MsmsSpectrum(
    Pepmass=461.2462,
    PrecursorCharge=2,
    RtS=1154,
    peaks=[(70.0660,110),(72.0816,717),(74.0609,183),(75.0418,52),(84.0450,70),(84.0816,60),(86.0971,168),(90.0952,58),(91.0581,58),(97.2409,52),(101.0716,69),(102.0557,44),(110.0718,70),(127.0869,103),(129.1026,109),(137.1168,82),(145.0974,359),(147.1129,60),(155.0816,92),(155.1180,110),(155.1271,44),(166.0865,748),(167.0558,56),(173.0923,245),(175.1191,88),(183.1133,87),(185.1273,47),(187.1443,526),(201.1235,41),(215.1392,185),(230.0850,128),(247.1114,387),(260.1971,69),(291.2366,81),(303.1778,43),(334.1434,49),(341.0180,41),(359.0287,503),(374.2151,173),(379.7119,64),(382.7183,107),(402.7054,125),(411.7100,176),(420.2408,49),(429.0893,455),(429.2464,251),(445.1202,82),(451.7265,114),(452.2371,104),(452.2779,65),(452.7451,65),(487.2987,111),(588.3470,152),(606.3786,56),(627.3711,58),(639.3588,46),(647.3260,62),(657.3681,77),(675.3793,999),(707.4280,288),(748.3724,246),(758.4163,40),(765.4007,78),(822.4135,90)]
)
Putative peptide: VM(+15.99)STLAQR, probability 99%
Modified residues: oxidation on M2
Calculated mass: 920.4750 Da
Mass error: +3.1 ppm
Intensity explained: 42%
Bond coverage: 7 of 7
Species: Drosophila melanogaster
Precursor neutral mass: 920.478 Da
Annotated peaks: y1+ +R (175.1191), y2+ +Q (303.1778), y3+ +A (374.2151), y4+ +L (487.2987), y5+ +T (588.3470), y6+ +S (675.3793), y7+ +M(+15.99) (822.4135), y7++ (411.7100), b2+ +VM(+15.99) (247.1114), b3+ +S (334.1434), y6-H2O+ (657.3681), y7-CH4SO+ (758.4163), y7-CH4SO++ (379.7119), y7-H2O++ (402.7054), b2-CH4SO+ (183.1133), precursor-CH4SO++ (429.2464), precursor-H2O++ (452.2371), immonium V (72.0816), immonium T (74.0609), immonium Q-NH3 (84.0450), immonium L/I (86.0971), immonium Q (101.0716)

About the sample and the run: The analysed material came from Drosophila melanogaster. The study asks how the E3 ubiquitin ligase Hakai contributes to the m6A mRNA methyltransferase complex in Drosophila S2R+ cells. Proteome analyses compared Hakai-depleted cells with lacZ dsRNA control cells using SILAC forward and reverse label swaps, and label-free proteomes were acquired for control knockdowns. Experimental condition: strain: S2R+; material: cells; silac mix: Hakai knockdown (heavy) vs lacZ control knockdown (light), forward. Protease used: trypsin. Fragmentation by HCD; spectra measured on Q Exactive Plus.